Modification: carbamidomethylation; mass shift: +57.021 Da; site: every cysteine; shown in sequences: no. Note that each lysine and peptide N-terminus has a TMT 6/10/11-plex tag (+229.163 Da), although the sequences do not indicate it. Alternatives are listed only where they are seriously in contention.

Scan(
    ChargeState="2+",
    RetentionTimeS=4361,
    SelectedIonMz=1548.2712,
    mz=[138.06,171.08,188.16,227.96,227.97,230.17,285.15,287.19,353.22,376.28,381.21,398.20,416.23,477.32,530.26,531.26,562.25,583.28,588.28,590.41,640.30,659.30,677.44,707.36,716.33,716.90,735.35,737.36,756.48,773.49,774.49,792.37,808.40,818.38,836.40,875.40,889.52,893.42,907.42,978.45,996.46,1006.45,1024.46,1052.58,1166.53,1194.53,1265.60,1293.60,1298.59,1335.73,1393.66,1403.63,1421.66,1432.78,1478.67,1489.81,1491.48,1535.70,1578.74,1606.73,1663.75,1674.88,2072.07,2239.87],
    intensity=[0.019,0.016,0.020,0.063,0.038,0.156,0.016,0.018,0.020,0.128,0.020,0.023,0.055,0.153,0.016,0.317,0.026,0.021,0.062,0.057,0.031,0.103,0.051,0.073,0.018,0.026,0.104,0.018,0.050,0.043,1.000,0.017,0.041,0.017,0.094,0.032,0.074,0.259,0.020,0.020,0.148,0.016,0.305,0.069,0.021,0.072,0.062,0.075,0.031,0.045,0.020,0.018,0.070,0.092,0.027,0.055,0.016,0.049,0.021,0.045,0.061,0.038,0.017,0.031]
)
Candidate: GEDGFTGMP(ox)GVQGGAGPP(ox)GIYDPSLTK (0.75)
Neutral mass: 3094.528 Da
What each peak is:
774.49 → y5
531.26 → b3
1024.46 → b8
893.42 → b7
230.17 → whole tag
477.32 → y2
996.46 → a8
376.28 → y1
735.35 → b5
659.30 → int. PP(ox)GIYD
836.40 → b6
1432.78 → y11
1293.60 → b11
889.52 → y6
707.36 → a5
1194.53 → b10
1421.66 → b12
1052.58 → y7
1265.60 → a11
588.28 → b4
1663.75 → b16
590.41 → y3
1489.81 → y12
416.23 → b2
677.44 → y4
756.48 → y5-H2O
1535.70 → b14
1606.73 → b15
1335.73 → y10
808.40 → a6
1674.88 → y15
875.40 → b7-H2O
1478.67 → b13
562.25 → int. P(ox)GIYD
398.20 → int. P(ox)GVQ
1166.53 → a10
1578.74 → a15
381.21 → int. PP(ox)GI
1393.66 → a12
287.19 → b1
2072.07 → y19
818.38 → b6-H2O
285.15 → int. GVQ
1006.45 → b8-H2O
171.08 → int. P(ox)G

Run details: The analysed material came from Drosophila melanogaster. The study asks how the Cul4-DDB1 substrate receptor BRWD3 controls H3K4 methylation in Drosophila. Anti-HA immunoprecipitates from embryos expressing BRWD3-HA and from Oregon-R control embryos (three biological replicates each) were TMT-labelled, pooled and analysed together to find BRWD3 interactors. Sample details: material: embryos; time: 18-24 h after egg laying; extract: anti-HA immunoprecipitation; mixed conditions: BRWD3-HA IP and Oregon-R control IP, 3 replicates each. Digested with trypsin. Instrument used: Orbitrap Fusion. Fragmentation used: HCD.